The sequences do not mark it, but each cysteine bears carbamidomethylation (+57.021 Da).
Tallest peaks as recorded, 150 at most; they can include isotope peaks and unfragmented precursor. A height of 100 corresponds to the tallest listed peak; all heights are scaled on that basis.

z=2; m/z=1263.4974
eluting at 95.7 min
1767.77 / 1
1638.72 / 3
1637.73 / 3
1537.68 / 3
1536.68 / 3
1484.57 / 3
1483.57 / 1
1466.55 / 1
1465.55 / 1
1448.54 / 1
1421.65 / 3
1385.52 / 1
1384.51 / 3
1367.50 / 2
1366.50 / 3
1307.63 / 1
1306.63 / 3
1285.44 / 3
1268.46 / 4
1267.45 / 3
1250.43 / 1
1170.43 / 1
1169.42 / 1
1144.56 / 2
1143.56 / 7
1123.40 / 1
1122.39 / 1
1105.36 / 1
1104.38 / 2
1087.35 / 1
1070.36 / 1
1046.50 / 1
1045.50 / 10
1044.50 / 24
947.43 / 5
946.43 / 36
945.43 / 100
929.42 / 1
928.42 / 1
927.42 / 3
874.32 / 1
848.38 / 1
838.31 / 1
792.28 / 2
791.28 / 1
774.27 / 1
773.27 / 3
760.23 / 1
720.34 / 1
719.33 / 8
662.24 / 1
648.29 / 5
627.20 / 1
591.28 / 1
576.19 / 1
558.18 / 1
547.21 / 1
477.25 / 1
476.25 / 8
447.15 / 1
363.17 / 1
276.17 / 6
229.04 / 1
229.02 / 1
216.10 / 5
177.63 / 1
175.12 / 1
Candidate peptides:
#1 SQFS[+79.9663]DDETDDYVVPEAGDAETR (prob. 0.90)
#2 S[+79.9663]QFSDDETDDYVVPEAGDAETR (prob. 0.05)
Too few site-determining ions to place the modification firmly.
Formula: C101H149N26O48P | Cleavages seen: 17 of 21 | Source protein: Acidic leucine-rich nuclear phosphoprotein 32-related protein 2 (T19H12.2, O01615) | Position in protein: 184-205 | Organism: Caenorhabditis elegans
Peak identities, assuming the first:
175.12,y1
216.10,b2
276.17,y2
363.17,b3
476.25,y4
477.25,y4 isotope
547.21,b5-H3PO4
591.28,y5
648.29,y6
662.24,b6-H3PO4
719.33,y7
720.34,y7 isotope
760.23,b6
791.28,b7-H3PO4
848.38,y8
927.42,y9-H2O
928.42,y9-H2O isotope
929.42,y9-H2O 2nd isotope
945.43,y9
946.43,y9 isotope
947.43,y9 2nd isotope
1044.50,y10
1045.50,y10 isotope
1046.50,y10 2nd isotope
1122.39,b10-H3PO4
1123.40,b10-H3PO4 isotope
1143.56,y11
1144.56,y11 isotope
1285.44,b11-H3PO4
1306.63,y12
1307.63,y12 isotope
1384.51,b12-H3PO4
1385.52,b12-H3PO4 isotope
1421.65,y13
1483.57,b13-H3PO4
1536.68,y14
1537.68,y14 isotope
1637.73,y15
1638.72,y15 isotope

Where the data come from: Sample source (organism): Caenorhabditis elegans. Sample details: material: whole animals, neuronal proteins labelled by TurboID; genotype: pan-neuronal pkc-1(A160E) gain of function; pan-neuronal TurboID; time: young adult; extract: streptavidin-enriched proteins, phosphopeptides. Proteins were proteolysed with trypsin. Acquisition: HCD on Q Exactive HF.